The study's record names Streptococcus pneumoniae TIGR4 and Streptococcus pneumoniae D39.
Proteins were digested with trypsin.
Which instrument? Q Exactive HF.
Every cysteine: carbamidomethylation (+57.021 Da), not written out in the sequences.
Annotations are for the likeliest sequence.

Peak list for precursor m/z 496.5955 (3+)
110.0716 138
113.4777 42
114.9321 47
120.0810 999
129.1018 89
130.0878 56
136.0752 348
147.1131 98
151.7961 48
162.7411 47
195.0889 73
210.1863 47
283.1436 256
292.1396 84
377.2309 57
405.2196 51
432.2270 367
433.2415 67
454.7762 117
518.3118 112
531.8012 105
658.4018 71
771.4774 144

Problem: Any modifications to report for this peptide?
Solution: The answer is no.

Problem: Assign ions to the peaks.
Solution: 120.0810: imm. F, 432.2270: y4, 136.0752: imm. Y, 283.1436: a2, 771.4774: y7, 110.0716: imm. H, 454.7762: y8++, 518.3118: internal PGHLL, 531.8012: y10++, 147.1131: y1, 129.1018: y1-H2O, 292.1396: internal PGH, 195.0889: internal GH, 658.4018: y6, 130.0878: y1-NH3

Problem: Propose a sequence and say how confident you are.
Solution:
#1 FYDPGHLLLPGMK (0.99)

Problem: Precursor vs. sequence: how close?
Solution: Error in ppm: +0.3 (calculated m/z 496.5954).

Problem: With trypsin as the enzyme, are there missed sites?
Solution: No.

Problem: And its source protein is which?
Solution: Glutamyl aminopeptidase PepA (pepA, A0A0H2ZP50, Streptococcus pneumoniae), residues 258 to 270.